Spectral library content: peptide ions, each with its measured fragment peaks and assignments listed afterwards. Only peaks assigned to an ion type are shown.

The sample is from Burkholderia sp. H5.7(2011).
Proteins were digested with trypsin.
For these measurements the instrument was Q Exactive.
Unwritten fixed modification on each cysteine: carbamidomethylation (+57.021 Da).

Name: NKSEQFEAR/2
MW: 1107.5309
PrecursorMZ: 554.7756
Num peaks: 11
84.081 218 K-17 immonium
175.119 219 y1
226.119 303 b2-17
243.144 140 b2
246.157 172 y2
313.153 54 b3-17
497.750 64 y8^2+
546.259 93 precursor-17^2+
650.321 175 y5
779.362 267 y6
866.402 999 y7
Confidence in the match: confident